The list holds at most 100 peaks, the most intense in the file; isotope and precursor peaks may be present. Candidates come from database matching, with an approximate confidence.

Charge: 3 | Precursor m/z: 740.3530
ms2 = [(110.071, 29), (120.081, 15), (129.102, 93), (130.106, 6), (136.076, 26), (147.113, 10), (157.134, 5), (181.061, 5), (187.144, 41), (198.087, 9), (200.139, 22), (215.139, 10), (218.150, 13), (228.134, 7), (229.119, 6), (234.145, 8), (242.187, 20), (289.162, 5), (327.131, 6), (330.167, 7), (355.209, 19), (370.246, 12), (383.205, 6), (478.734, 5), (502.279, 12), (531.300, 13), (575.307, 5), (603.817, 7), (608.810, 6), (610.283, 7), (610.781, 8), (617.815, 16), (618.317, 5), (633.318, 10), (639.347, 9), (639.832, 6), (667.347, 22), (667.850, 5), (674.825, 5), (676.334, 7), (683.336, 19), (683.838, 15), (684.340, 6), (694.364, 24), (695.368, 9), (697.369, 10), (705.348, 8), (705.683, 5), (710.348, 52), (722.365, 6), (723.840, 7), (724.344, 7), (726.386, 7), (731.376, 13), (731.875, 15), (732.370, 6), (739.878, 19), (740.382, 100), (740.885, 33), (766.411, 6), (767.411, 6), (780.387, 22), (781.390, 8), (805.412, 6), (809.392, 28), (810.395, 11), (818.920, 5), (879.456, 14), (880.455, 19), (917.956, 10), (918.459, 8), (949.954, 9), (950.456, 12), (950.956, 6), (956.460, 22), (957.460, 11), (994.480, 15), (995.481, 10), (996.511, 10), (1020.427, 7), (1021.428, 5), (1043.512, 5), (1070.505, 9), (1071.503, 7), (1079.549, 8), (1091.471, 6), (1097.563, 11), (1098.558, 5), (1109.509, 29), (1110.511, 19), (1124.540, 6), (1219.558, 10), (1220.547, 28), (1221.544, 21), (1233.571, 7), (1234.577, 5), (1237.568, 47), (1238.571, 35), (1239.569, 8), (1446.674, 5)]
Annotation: 289.162 -> y2 | 531.300 -> y4 | 694.364 -> y5 | 809.392 -> y6 | 956.460 -> y7 | 478.734 -> y7++ | 1070.505 -> y8 | 1233.571 -> y9 | 1446.674 -> y11 | 723.840 -> y11++ | 780.387 -> y12++ | 120.081 -> imm F | 136.076 -> imm Y | 695.368 -> y5 isotope | 724.344 -> y11++ isotope | 810.395 -> y6 isotope | 957.460 -> y7 isotope | 1071.503 -> y8 isotope | 1234.577 -> y9 isotope
Call: [+42.0106]-NLNM[+15.9949]EIVNYNFDYNKNR (prob. 0.90)
Calculated mass: 2218.0113 Da | Bond coverage: 9 of 16 | Measured neutral mass: 2218.037 Da | Order not fixed by the main ion series: N1-E5, V7-N8, N14-K15, N16-R17

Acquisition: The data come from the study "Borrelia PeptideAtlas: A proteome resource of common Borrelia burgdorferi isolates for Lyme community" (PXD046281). The sample was obtained from Borreliella burgdorferi. Sample details: run type: fraction series; strain: B31-5A4; extract: total proteome, high pH reversed-phase fractionation; fraction: fraction 7.